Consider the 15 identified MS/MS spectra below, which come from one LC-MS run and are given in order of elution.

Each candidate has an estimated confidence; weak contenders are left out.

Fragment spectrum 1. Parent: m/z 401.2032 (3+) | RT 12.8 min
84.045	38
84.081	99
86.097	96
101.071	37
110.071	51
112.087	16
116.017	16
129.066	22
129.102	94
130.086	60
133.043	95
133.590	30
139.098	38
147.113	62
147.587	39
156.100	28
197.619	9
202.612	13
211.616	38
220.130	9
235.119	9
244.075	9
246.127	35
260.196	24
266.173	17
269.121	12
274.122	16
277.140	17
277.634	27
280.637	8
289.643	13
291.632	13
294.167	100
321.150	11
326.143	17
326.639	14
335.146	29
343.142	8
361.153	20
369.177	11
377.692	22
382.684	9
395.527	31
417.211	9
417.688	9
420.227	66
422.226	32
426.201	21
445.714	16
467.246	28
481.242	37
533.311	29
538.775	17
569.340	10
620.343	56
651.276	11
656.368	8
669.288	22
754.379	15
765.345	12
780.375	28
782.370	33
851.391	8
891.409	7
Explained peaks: {"y1 +K": 147.113, "y2 +L": 260.196, "y3 +C[Carbamidomethyl]": 420.227, "y4 +I": 533.311, "y5 +S": 620.343, "y6 +C[Carbamidomethyl]": 780.375, "b2 +RH": 294.167, "b2++": 147.587, "b3 +Q": 422.226, "b3++": 211.616, "b4++ +C[Carbamidomethyl]": 291.632, "b5 +S": 669.288, "b5++": 335.146, "b6 +I": 782.370, "y1-H2O": 129.102, "y1-NH3": 130.086, "y7-NH3": 891.409, "y7-H2O++": 445.714, "b2-NH3": 277.140, "b3-H2O++": 202.612, "b5-H2O": 651.276, "b5-H2O++": 326.143, "b6-NH3": 765.345, "b6-H2O++": 382.684, "a2": 266.173, "a6": 754.379, "precursor-NH3+++": 395.527, "internal-IC[Carbamidomethyl]-CO": 246.127, "internal-IC[Carbamidomethyl]": 274.122, "internal-C[Carbamidomethyl]SI-H2O": 343.142, "internal-C[Carbamidomethyl]SI": 361.153, "imm Q-NH3": 84.045, "imm K-NH3": 84.081, "imm L/I": 86.097, "imm Q": 101.071, "imm H": 110.071, "imm R-NH3": 112.087, "imm C(cam)": 133.043}
Sequence: RHQC[Carbamidomethyl]SIC[Carbamidomethyl]LK (confident, 99%)
Error: +1.8 ppm | Share of listed intensity explained: 76% | Taxon: Homo sapiens | Measured neutral mass: 1200.588 Da

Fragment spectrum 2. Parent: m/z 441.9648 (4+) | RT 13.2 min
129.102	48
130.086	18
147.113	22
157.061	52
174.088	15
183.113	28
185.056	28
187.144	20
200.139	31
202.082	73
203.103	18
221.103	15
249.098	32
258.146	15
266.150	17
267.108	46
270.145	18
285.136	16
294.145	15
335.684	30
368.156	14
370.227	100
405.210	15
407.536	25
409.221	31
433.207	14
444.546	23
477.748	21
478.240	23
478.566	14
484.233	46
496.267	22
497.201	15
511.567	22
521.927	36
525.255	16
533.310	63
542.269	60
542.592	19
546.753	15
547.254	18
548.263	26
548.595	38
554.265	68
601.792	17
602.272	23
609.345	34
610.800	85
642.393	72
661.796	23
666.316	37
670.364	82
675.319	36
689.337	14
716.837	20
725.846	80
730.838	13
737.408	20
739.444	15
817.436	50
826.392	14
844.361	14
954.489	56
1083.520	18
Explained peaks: {"y1 +K": 147.113, "y4 +TRE": 533.310, "y5 +H": 670.364, "y5++": 335.684, "y6 +F": 817.436, "y6++": 409.221, "y7 +H": 954.489, "y7++": 477.748, "y8++ +E": 542.269, "y9++ +H": 610.800, "y9+++": 407.536, "y10++ +E": 675.319, "y11++ +T": 725.846, "y11+++": 484.233, "y12+++ +L": 521.927, "b2 +SN": 202.082, "y1-H2O": 129.102, "y1-NH3": 130.086, "y2-H2O": 258.146, "y9-H2O++": 601.792, "y10-H2O++": 666.316, "y11-H2O++": 716.837, "b2-NH3": 185.056, "a2": 174.088, "internal-EH-H2O": 249.098, "internal-EH": 267.108, "internal-HF": 285.136, "internal-TEH": 368.156, "internal-TEHE": 497.201}
Sequence: SNLTEHEHFHTREK (confident, 99%)
Error: -2.2 ppm | Share of listed intensity explained: 55% | Taxon: Homo sapiens | Measured neutral mass: 1763.830 Da

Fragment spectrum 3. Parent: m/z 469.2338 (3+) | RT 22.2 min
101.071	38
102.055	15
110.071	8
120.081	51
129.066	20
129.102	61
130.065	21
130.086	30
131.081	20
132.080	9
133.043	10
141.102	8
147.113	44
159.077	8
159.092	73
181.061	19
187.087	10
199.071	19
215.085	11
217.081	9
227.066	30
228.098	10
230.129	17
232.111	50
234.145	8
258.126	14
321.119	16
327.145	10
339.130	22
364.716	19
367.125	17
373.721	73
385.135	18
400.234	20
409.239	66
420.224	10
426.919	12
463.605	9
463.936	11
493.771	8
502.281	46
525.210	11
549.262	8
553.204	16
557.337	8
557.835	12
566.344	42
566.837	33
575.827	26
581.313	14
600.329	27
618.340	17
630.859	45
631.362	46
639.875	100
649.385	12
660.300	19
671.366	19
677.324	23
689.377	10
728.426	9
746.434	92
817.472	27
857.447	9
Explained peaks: {"y1 +K": 147.113, "y5": 649.385, "y6 +P": 746.434, "y6++": 373.721, "y7 +A": 817.472, "y7++": 409.239, "y8++ +W": 502.281, "y10++ +GT": 581.313, "y1-H2O": 129.102, "y1-NH3": 130.086, "y6-H2O": 728.426, "y6-H2O++": 364.716, "y7-H2O++": 400.234, "y8-NH3++": 493.771, "b2-H2O": 227.066, "b4-H2O": 385.135, "a1": 102.055, "a2": 217.081, "internal-GT-CO": 131.081, "internal-GT": 159.077, "internal-WA-CO": 230.129, "internal-WA": 258.126, "internal-PMRSK": 600.329, "imm W": 159.092}
Sequence: EDGTWAPMRSKK (confident, 99%)
Error: -1.7 ppm | Share of listed intensity explained: 47% | Taxon: Homo sapiens | Measured neutral mass: 1404.680 Da

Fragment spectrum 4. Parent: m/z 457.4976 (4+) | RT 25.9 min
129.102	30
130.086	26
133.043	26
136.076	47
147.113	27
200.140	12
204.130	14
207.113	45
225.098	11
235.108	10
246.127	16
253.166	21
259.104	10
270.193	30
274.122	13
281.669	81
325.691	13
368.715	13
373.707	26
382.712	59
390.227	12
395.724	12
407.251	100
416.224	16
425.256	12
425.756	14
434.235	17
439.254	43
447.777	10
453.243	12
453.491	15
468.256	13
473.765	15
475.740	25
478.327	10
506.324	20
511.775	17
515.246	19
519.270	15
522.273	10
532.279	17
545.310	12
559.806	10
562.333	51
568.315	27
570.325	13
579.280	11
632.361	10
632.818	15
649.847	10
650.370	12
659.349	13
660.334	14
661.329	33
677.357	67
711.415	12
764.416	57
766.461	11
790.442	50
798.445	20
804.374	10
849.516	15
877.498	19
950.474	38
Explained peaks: {"y1 +K": 147.113, "y5": 562.333, "y5++": 281.669, "y6 +D": 677.357, "y7 +L": 790.442, "y7++": 395.724, "y8 +C[Carbamidomethyl]": 950.474, "y8++": 475.740, "y9++ +L": 532.279, "y11++ +SN": 632.818, "y12++ +G": 661.329, "b2 +LR": 270.193, "b3 +H": 407.251, "b3++": 204.130, "b4 +V": 506.324, "b6 +GS": 650.370, "b6++": 325.691, "b7 +N": 764.416, "b7++": 382.712, "b8 +L": 877.498, "b8++": 439.254, "b9++ +C[Carbamidomethyl]": 519.270, "y1-H2O": 129.102, "y1-NH3": 130.086, "y2-H2O": 200.140, "y5-NH3": 545.310, "y6-H2O": 659.349, "y6-NH3": 660.334, "b2-NH3": 253.166, "b3-NH3": 390.227, "b6-H2O": 632.361, "b7-H2O++": 373.707, "a4": 478.327, "precursor-NH3++++": 453.243, "internal-LC[Carbamidomethyl]-CO": 246.127, "internal-GSN": 259.104, "internal-LC[Carbamidomethyl]": 274.122, "internal-SRTA": 416.224, "imm C(cam)": 133.043, "precursor-NH3++++ 13C": 453.491}
Sequence: LRHVGSNLC[Carbamidomethyl]LDSRTAK (confident, 99%)
Error: +1.7 ppm | Share of listed intensity explained: 74% | Taxon: Homo sapiens | Measured neutral mass: 1825.961 Da

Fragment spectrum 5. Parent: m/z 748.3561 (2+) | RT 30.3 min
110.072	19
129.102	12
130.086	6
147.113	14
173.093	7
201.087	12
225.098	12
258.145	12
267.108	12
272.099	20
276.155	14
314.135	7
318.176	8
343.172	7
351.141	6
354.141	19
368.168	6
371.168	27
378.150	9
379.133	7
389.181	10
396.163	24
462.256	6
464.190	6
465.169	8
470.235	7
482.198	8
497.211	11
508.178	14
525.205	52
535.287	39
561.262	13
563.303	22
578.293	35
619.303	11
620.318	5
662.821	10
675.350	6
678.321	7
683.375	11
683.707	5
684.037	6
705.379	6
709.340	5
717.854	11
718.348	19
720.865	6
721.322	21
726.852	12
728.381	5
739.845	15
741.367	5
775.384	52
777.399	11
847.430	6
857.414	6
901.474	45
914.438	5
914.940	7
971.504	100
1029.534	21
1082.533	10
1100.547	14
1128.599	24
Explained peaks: {"y1 +K": 147.113, "y2 +E": 276.155, "y4 +SV": 462.256, "y5 +T": 563.303, "y7 +PD": 775.384, "y9 +PV": 971.504, "y10 +E": 1100.547, "y11++ +H": 619.303, "y12++ +S": 662.821, "b3 +[Carbamyl]-QSH": 396.163, "b4 +E": 525.205, "b6 +PV": 721.322, "y1-H2O": 129.102, "y1-NH3": 130.086, "y2-H2O": 258.145, "y10-H2O": 1082.533, "b3-H2O": 378.150, "b3-NH3": 379.133, "b4-NH3": 508.178, "a3": 368.168, "a4": 497.211, "precursor-NH3++": 739.845, "internal-SH": 225.098, "internal-HE": 267.108, "internal-PDT": 314.135, "internal-SHE": 354.141, "imm H": 110.072}
Sequence: [Carbamyl]-QSHEPVPDTSVEK (confident, 99%)
Error: +1.7 ppm | Share of listed intensity explained: 53% | Taxon: Homo sapiens | Measured neutral mass: 1494.698 Da

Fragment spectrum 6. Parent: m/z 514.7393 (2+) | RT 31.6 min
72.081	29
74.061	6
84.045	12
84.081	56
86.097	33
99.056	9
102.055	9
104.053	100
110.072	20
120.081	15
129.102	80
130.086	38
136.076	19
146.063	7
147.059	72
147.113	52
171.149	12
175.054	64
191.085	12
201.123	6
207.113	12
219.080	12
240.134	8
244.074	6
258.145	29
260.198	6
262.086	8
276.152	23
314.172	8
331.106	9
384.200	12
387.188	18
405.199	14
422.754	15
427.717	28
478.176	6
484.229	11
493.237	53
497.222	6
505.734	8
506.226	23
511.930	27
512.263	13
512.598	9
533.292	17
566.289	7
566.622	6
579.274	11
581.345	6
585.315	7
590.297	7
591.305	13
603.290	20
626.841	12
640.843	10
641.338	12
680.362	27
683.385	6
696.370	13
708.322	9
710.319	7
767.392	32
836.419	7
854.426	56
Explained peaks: {"y1 +K": 147.113, "y3 +EE": 405.199, "y4 +K": 533.292, "y5 +F": 680.362, "y6 +S": 767.392, "y6++": 384.200, "y7 +S": 854.426, "y7++": 427.717, "b1 +[Carbamyl]-M": 175.054, "b2 +S": 262.086, "y1-H2O": 129.102, "y1-NH3": 130.086, "y2-H2O": 258.145, "y3-H2O": 387.188, "y7-H2O": 836.419, "b2-H2O": 244.074, "b3-H2O": 331.106, "b4-H2O": 478.176, "a1": 147.059, "precursor-H2O++": 505.734, "precursor-NH3++": 506.226, "imm E-H2O": 84.045, "imm K-NH3": 84.081, "imm E": 102.055, "imm M": 104.053, "imm F": 120.081}
Sequence: [Carbamyl]-MSSFKEEK (confident, 99%)
Error: -0.4 ppm | Share of listed intensity explained: 61% | Taxon: Homo sapiens | Measured neutral mass: 1027.464 Da

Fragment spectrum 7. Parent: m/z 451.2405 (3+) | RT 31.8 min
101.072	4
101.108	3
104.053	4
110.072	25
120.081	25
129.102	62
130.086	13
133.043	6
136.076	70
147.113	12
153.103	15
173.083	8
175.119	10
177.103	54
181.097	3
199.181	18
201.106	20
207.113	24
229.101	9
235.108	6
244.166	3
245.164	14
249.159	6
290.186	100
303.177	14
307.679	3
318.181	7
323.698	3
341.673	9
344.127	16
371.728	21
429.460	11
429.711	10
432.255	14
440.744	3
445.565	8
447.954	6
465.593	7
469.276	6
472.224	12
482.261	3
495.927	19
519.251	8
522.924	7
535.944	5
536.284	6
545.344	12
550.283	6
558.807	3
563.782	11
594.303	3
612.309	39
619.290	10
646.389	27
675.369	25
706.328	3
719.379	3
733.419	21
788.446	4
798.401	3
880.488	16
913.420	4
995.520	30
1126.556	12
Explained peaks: {"y1 +K": 147.113, "y3 +RE": 432.255, "y4 +I": 545.344, "y5 +T": 646.389, "y5++": 323.698, "y6 +S": 733.419, "y7 +F": 880.488, "y7++": 440.744, "y8 +D": 995.520, "y9 +M": 1126.556, "y9++": 563.782, "y10++ +P": 612.309, "b4": 472.224, "b5 +F": 619.290, "b6 +S": 706.328, "y1-H2O": 129.102, "y1-NH3": 130.086, "b10-H2O++": 594.303, "a1": 101.108, "precursor-NH3+++": 445.565, "internal-PMD": 344.127, "imm M": 104.053, "imm F": 120.081}
Sequence: KPMDFSTIREK (confident, 99%)
Error: +2.3 ppm | Share of listed intensity explained: 38% | Taxon: Homo sapiens | Measured neutral mass: 1350.700 Da

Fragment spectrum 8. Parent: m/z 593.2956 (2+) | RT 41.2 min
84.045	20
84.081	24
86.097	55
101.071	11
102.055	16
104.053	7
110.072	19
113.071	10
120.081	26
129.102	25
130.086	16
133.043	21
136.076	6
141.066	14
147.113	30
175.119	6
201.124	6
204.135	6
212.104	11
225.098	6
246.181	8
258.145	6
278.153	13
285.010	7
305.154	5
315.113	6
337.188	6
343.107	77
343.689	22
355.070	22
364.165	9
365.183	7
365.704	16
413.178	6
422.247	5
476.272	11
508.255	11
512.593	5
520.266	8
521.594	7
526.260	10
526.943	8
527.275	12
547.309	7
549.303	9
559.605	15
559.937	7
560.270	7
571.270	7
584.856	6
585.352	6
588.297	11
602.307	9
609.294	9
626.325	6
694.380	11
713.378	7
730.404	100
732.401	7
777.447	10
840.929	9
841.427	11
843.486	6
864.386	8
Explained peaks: {"y1 +K": 147.113, "y2 +G": 204.135, "y3 +C[Carbamidomethyl]": 364.165, "y4 +R": 520.266, "y6 +PL": 730.404, "y6++": 365.704, "y7 +L": 843.486, "y7++": 422.247, "b3 +[Gln->pyro-Glu]-QAC[Carbamidomethyl]": 343.107, "y1-H2O": 129.102, "y1-NH3": 130.086, "y6-NH3": 713.378, "a1": 84.045, "a3": 315.113, "internal-PLRC[Carbamidomethyl]": 527.275, "imm K-NH3": 84.081, "imm L/I": 86.097, "imm Q": 101.071, "imm C(cam)": 133.043}
Sequence: [Gln->pyro-Glu]-QAC[Carbamidomethyl]LPLRC[Carbamidomethyl]GK (confident, 99%)
Error: -2.3 ppm | Share of listed intensity explained: 51% | Taxon: Homo sapiens | Measured neutral mass: 1184.577 Da

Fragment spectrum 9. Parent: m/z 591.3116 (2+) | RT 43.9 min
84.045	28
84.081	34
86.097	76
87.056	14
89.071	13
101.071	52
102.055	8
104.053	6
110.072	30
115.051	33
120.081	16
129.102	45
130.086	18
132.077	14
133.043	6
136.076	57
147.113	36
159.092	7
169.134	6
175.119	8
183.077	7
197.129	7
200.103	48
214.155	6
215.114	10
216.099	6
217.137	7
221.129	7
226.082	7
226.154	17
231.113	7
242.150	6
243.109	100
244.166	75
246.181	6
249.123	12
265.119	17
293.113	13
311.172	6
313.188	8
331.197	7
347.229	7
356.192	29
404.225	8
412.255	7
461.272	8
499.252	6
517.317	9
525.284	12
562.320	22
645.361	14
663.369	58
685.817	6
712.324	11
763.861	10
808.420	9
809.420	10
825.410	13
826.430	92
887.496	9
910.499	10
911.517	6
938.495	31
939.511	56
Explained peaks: {"y1 +K": 147.113, "y2 +V": 246.181, "y3 +T": 347.229, "y4 +N": 461.272, "y5 +T": 562.320, "y6 +T": 663.369, "y7 +Y": 826.430, "y8 +L": 939.511, "b1 +[Carbamyl]-A": 115.051, "b2 +Q": 243.109, "b3 +L": 356.192, "y1-H2O": 129.102, "y1-NH3": 130.086, "y6-H2O": 645.361, "y7-H2O": 808.420, "y9-H2O++": 525.284, "b2-NH3": 226.082, "a1": 87.056, "a2": 215.114, "internal-QL-CO": 214.155, "internal-TN": 216.099, "internal-QL": 242.150, "internal-YT": 265.119, "imm Q-NH3": 84.045, "imm K-NH3": 84.081, "imm L/I": 86.097, "imm Q": 101.071, "imm Y": 136.076}
Sequence: [Carbamyl]-AQLYTTNTVK (confident, 99%)
Error: -0.1 ppm | Share of listed intensity explained: 65% | Taxon: Homo sapiens | Measured neutral mass: 1180.609 Da

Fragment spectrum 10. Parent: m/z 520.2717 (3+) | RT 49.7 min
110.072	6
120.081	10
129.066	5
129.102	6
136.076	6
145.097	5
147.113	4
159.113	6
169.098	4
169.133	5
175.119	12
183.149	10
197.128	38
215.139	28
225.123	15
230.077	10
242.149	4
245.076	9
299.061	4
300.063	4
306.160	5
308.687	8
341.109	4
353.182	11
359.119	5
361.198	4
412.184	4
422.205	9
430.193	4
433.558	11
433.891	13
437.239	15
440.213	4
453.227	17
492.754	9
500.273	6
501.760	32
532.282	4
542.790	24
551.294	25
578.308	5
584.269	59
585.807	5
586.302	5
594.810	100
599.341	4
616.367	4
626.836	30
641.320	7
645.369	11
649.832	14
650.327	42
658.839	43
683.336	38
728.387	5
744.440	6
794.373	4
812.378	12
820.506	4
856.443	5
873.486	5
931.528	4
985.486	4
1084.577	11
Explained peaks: {"y1 +R": 175.119, "y2 +W": 361.198, "y4 +VR": 616.367, "y4++": 308.687, "y6++ +QE": 437.239, "y7++ +E": 501.760, "y8++ +V": 551.294, "y9++ +S": 594.810, "y10++ +Q": 658.839, "y3-NH3": 500.273, "y4-NH3": 599.341, "y5-NH3": 728.387, "y6-NH3": 856.443, "y7-NH3": 985.486, "y7-H2O++": 492.754, "y9-H2O++": 585.807, "y9-NH3++": 586.302, "y10-H2O++": 649.832, "y10-NH3++": 650.327, "b2-H2O": 225.123, "b3-H2O": 353.182, "b4-H2O": 440.213, "a2": 215.139, "internal-LQ": 242.149}
Sequence: ELQSVEQEVRWR (confident, 99%)
Error: +2.1 ppm | Share of listed intensity explained: 49% | Taxon: Homo sapiens | Measured neutral mass: 1557.793 Da

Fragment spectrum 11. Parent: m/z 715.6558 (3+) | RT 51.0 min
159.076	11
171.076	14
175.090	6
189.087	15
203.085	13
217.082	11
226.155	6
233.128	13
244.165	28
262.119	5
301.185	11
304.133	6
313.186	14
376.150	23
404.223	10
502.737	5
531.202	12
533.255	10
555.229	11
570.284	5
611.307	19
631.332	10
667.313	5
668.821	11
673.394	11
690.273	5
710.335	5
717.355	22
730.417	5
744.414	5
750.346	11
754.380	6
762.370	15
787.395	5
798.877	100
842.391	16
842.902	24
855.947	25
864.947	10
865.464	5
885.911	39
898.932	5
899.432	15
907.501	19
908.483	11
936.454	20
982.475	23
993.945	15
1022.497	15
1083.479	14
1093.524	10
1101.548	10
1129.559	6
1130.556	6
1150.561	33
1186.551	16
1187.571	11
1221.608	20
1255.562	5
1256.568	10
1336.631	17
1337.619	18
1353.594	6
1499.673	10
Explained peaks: {"y2 +PK": 244.165, "y5 +RAC[Carbamidomethyl]": 631.332, "y6 +L": 744.414, "y8 +DY": 1022.497, "y9 +A": 1093.524, "y10 +G": 1150.561, "y11 +A": 1221.608, "y11++": 611.307, "y12 +D": 1336.631, "y12++": 668.821, "y13 +Y": 1499.673, "y13++": 750.346, "y14++ +P": 798.877, "y15++ +S": 842.391, "y16++ +S": 885.911, "y18++ +N[Deamidated]T": 993.945, "b2 +GT": 159.076, "y2-H2O": 226.155, "b6-H2O": 531.202, "internal-TS-H2O": 171.076, "internal-TS": 189.087, "internal-TN[Deamidated]": 217.082, "internal-PYD": 376.150}
Sequence: GTN[Deamidated]TSSPYDAGADYLRAC[Carbamidomethyl]PK (confident, 99%)
Error: -1.2 ppm | Share of listed intensity explained: 50% | Taxon: Homo sapiens | Measured neutral mass: 2143.946 Da

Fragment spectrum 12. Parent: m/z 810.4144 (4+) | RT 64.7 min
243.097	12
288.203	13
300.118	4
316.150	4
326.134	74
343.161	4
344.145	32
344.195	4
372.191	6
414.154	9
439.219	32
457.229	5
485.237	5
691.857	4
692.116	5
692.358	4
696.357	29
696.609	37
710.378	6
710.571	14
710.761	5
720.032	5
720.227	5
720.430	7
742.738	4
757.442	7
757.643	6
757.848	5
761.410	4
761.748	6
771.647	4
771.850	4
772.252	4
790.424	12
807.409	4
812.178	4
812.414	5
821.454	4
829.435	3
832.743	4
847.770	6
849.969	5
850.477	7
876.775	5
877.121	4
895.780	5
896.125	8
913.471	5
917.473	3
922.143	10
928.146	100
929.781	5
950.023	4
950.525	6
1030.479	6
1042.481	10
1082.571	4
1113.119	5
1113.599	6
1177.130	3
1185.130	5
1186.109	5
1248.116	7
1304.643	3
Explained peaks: {"y2 +LR": 288.203, "y15++": 821.454, "y16++ +G": 849.969, "y18++ +SL": 950.023, "y23+++": 761.410, "y24++ +S": 1185.130, "y24+++": 790.424, "y26+++ +GD": 847.770, "y27+++ +S": 876.775, "y28+++ +G": 895.780, "y29+++ +P": 928.146, "b2 +[Acetyl]-AE": 243.097, "b3 +T": 344.145, "b4 +L": 457.229, "b3-H2O": 326.134, "b4-H2O": 439.219, "a3": 316.150, "y23+++ 13C": 761.748, "y16++ 13C": 850.477, "y18++ 13C": 950.525}
Sequence: [Acetyl]-AETLPGSGDSGPGTASLGPGVAETGTRRLSELR (probable, 90%)
Error: +1.8 ppm | Share of listed intensity explained: 54% | Taxon: Homo sapiens | Measured neutral mass: 3237.628 Da

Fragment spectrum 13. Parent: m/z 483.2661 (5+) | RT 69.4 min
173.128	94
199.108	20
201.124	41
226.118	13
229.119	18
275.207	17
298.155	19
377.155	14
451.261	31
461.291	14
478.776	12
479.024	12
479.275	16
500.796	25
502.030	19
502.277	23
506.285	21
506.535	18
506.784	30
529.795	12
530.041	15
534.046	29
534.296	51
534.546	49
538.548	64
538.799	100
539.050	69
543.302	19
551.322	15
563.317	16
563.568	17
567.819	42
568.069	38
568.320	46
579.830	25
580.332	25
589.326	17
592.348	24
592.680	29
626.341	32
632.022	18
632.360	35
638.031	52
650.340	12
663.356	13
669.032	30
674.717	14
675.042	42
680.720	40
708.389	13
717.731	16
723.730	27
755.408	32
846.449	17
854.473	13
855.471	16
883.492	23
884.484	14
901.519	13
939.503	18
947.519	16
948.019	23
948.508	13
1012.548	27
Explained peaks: {"y2 +KK": 275.207, "y3 +W": 461.291, "y6 +FRH": 901.519, "y6++": 451.261, "y7++ +V": 500.796, "y8++ +T": 551.322, "y9++ +G": 579.830, "y14+++": 592.348, "y15+++ +H": 638.031, "y16+++ +Q": 680.720, "y17+++ +E": 723.730, "y4-H2O": 580.332, "y6-NH3": 884.484, "y15-NH3++": 948.019, "b2-H2O": 226.118, "b8-NH3++": 502.277, "y14+++ 13C": 592.680}
Sequence: [Carbamyl]-TVEQHLRLSFGTVFRHWKK (confident, 99%)
Error: -1.4 ppm | Share of listed intensity explained: 24% | Taxon: Homo sapiens | Measured neutral mass: 2411.294 Da

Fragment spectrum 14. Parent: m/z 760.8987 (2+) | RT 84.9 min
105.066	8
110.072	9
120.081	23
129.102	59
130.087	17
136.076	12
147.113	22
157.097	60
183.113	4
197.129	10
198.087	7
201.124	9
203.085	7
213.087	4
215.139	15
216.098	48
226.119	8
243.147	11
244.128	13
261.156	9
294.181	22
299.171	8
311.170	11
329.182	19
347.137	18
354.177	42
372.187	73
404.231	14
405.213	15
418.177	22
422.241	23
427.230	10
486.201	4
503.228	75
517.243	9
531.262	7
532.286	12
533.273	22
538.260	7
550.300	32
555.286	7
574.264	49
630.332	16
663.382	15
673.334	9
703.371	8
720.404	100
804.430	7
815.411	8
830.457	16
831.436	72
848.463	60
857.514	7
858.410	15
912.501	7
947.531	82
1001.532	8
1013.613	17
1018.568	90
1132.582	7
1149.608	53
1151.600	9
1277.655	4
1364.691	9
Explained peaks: {"y1 +K": 147.113, "y2 +F": 294.181, "y3 +Q": 422.241, "y4 +Q": 550.300, "y5 +L": 663.382, "y6 +G": 720.404, "y7 +Q": 848.463, "y8 +V": 947.531, "y9 +A": 1018.568, "y10 +M": 1149.608, "y12 +SQ": 1364.691, "b1 +[Carbamyl]-L": 157.097, "b2 +S": 244.128, "b3 +Q": 372.187, "b4 +M": 503.228, "b5 +A": 574.264, "b6 +V": 673.334, "b8 +QG": 858.410, "y1-NH3": 130.087, "y3-H2O": 404.231, "y3-NH3": 405.213, "y4-H2O": 532.286, "y4-NH3": 533.273, "y6-NH3": 703.371, "y7-NH3": 831.436, "y9-NH3": 1001.532, "y10-NH3": 1132.582, "b2-H2O": 226.119, "b3-H2O": 354.177, "b4-NH3": 486.201, "a1": 129.102, "internal-SQ-H2O": 198.087, "internal-MA": 203.085, "internal-SQ": 216.098, "internal-AVQ": 299.171, "internal-SQM": 347.137, "internal-SQMA": 418.177, "internal-QGLQ": 427.230, "imm F": 120.081}
Sequence: [Carbamyl]-LSQMAVQGLQQFK (confident, 99%)
Error: +0.8 ppm | Share of listed intensity explained: 84% | Taxon: Homo sapiens | Measured neutral mass: 1519.783 Da

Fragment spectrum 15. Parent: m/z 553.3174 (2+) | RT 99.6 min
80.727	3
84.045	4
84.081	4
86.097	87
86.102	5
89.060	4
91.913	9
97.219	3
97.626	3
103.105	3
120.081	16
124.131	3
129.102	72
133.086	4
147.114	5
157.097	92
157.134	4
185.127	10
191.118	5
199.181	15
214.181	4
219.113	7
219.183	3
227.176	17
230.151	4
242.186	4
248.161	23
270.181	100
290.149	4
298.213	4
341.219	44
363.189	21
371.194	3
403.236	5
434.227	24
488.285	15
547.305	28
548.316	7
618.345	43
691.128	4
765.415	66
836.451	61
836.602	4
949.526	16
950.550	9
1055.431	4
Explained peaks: {"y1 +K": 147.114, "y2 +T": 248.161, "y3 +D": 363.189, "y4 +A": 434.227, "y5 +L": 547.305, "y6 +A": 618.345, "y7 +F": 765.415, "y8 +A": 836.451, "y9 +L": 949.526, "b1 +[Carbamyl]-L": 157.097, "b2 +L": 270.181, "b3 +A": 341.219, "b4 +F": 488.285, "y2-H2O": 230.151, "a1": 129.102, "a2": 242.186, "internal-LA-CO": 157.134, "internal-LA": 185.127, "internal-AF-CO": 191.118, "internal-AF": 219.113, "internal-AFA": 290.149, "internal-ALAD": 371.194, "internal-LAFA": 403.236, "imm K-NH3": 84.081, "imm L/I": 86.097, "imm F": 120.081}
Sequence: [Carbamyl]-LLAFALADTK (confident, 99%)
Error: +2.1 ppm | Share of listed intensity explained: 87% | Taxon: Homo sapiens | Measured neutral mass: 1104.620 Da

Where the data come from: Species: Homo sapiens. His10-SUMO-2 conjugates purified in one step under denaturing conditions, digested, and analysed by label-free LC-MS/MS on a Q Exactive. Sample conditions: strain: U2OS; treatment: hydroxyurea; time: 24 h; extract: His10-SUMO-2 conjugate purification (denaturing). Protease for the digest: trypsin. Precursor fragmentation: HCD.